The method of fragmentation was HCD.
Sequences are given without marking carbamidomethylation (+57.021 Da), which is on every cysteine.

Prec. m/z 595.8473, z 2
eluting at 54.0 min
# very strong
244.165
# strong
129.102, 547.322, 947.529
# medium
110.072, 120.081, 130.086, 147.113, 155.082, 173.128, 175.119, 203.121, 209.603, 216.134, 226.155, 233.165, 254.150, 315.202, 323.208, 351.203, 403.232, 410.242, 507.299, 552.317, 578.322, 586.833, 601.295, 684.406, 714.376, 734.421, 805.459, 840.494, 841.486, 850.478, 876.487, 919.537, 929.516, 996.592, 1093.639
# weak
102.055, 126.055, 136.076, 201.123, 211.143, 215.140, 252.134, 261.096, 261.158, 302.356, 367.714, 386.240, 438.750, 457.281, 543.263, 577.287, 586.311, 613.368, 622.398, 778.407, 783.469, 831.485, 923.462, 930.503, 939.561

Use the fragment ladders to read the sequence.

The neutral mass of the precursor (m/z 595.8473, 2+) is 1189.680 Da.

y fragments, read from the C-terminus, starting with one water and one proton (19.018):
y1 147.113: +128.095 = K
y2 244.165: +97.052 = P
y3 315.202: +71.037 = A
y4 386.240: +71.038 = A
y5 457.281: +71.041 = A
y(n) 613.368: +156.087 = a gap that fits R, or G + V (order open)
y(n) 684.406: +71.038 = A
y(n) 783.469: +99.063 = V
y(n) 840.494: +57.025 = G
y(n) 939.561: +99.067 = V
y(n) 996.592: +57.031 = G
y(n) 1093.639: +97.047 = P
Last y ion to whole peptide (MH+): 97.05 = P

b-ion ladder, read starting at the N-terminus, from a single proton (1.007):
b(n) 252.134: +251.127 = an unread stretch
b(n) 351.203: +99.069 = V
b(n) 507.299: +156.096 = a gap that fits R, or G + V (order open)
b(n) 734.421: +227.122 = a gap that fits A + R, or L/I + N, or Q + V (order open)
b(n) 805.459: +71.038 = A
b(n) 876.487: +71.028 = A
b(n) 947.529: +71.042 = A
From the final b ion to the full peptide (MH+, water subtracted): 225.15 = a gap that fits K + P (order open)

Reading, N- to C-terminus: PPGVGVA{156.087}AAAPK (unresolved stretches are given as masses).

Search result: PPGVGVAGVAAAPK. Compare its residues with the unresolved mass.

GV accounts for the 156.087 gap (calc. 156.090).
Its calculated mass is 1189.682 Da, and the precursor gives 1189.680.

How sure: very high, 99%
Peak annotations:
* 147.113 = y1
* 244.165 = y2
* 315.202 = y3
* 386.240 = y4
* 457.281 = y5
* 613.368 = y7
* 684.406 = y8
* 783.469 = y9
* 840.494 = y10
* 939.561 = y11
* 996.592 = y12
* 1093.639 = y13
* 547.322 = y13++
* 252.134 = b3
* 351.203 = b4
* 507.299 = b6
* 734.421 = b9
* 805.459 = b10
* 876.487 = b11
* 947.529 = b12
* 129.102 = y1-H2O
* 130.086 = y1-NH3
* 226.155 = y2-H2O
* 929.516 = b12-H2O
* 323.208 = a4
* 919.537 = a12
* 155.082 = internal PG
* 254.150 = internal PGV
* 410.242 = internal PGVGV